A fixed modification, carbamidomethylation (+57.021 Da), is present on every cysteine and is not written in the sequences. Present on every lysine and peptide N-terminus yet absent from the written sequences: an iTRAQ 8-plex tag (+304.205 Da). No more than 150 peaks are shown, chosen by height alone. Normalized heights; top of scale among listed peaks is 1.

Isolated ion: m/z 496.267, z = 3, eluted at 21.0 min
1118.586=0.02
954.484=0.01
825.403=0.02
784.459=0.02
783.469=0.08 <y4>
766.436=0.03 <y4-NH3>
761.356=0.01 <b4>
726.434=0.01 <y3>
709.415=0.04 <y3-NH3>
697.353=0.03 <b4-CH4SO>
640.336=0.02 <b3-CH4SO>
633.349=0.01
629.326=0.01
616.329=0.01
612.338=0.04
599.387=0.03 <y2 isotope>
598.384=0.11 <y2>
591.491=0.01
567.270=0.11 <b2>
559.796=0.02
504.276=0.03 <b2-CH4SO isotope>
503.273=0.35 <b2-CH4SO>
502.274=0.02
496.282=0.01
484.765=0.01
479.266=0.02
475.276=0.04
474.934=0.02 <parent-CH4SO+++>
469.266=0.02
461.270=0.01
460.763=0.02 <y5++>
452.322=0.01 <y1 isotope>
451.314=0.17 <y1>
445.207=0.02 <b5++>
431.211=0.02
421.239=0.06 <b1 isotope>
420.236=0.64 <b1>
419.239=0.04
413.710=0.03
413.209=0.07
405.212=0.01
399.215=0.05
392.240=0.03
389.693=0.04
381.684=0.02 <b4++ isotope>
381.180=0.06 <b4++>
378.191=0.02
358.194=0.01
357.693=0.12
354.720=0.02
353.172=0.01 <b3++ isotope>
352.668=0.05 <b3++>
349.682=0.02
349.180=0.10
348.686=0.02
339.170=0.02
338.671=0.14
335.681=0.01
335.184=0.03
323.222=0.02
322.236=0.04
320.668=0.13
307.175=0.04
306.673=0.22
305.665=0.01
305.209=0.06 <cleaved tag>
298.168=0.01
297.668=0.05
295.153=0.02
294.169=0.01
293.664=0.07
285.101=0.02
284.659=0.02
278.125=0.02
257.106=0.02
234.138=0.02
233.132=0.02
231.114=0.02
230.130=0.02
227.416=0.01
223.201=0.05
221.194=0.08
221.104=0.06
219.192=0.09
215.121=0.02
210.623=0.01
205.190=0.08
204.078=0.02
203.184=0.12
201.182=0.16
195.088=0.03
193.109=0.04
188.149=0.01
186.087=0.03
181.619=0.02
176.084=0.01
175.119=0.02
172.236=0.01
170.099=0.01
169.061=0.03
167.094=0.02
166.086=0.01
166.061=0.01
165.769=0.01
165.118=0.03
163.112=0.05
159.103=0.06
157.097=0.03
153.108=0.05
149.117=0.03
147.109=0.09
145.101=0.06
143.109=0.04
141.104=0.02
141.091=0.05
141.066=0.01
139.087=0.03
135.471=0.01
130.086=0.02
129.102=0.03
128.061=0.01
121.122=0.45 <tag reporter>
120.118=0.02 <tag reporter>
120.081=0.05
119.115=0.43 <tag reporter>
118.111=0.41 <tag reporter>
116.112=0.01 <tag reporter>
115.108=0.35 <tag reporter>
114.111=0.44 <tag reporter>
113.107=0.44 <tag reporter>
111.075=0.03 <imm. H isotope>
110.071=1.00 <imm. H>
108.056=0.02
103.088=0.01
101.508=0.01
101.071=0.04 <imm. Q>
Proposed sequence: DM(ox)HGQFK, 99%
Backbone bonds with an ion: 6 of 6
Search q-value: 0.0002
Order taken from the database: none

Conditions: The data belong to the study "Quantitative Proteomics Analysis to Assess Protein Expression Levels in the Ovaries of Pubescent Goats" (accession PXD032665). Sample: Capra hircus. Conditions of this sample: strain: Anhui white goat; material: ovary; itraq mix: prepubertal and pubertal ovaries. Digestion: trypsin. Instrument | Q Exactive HF.